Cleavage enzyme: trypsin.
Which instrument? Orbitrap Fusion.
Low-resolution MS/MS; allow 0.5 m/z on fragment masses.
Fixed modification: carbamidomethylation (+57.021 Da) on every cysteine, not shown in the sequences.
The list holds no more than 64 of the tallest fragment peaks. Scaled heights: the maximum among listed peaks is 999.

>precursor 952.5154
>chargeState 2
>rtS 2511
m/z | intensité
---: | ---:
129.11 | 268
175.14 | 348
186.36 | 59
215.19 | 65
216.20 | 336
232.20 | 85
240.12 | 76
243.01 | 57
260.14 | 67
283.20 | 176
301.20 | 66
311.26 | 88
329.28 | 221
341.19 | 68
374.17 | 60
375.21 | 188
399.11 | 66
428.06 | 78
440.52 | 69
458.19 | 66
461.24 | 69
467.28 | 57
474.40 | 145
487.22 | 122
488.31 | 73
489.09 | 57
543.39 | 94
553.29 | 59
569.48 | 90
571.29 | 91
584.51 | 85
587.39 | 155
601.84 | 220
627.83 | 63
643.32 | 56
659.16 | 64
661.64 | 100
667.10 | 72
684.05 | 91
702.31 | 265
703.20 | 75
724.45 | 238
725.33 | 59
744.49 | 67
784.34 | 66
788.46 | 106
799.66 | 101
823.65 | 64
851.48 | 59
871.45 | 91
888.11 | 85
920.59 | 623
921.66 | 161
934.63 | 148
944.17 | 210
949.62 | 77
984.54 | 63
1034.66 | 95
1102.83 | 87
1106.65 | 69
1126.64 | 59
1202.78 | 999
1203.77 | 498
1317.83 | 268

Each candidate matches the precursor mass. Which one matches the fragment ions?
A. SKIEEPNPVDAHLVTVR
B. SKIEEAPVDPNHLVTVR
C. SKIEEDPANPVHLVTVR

C, peptide SKIEEDPANPVHLVTVR.

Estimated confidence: confident
Fragment ions: 175.14 -> y1, 216.20 -> b2, 301.20 -> a3, 311.26 -> b3-H2O, 329.28 -> b3, 375.21 -> y3, 458.19 -> b4, 474.40 -> y4, 553.29 -> y10^2, 569.48 -> y5-H2O or b5-H2O, 587.39 -> b5 or y5, 601.84 -> y11^2, 702.31 -> b6, 703.20 -> b6 iso1, 724.45 -> y6, 725.33 -> y6 iso1, 788.46 -> y14^2, 823.65 -> y7, 920.59 -> y8, 921.66 -> y8 iso1, 984.54 -> b9, 1034.66 -> y9, 1202.78 -> y11, 1203.77 -> y11 iso1, 1317.83 -> y12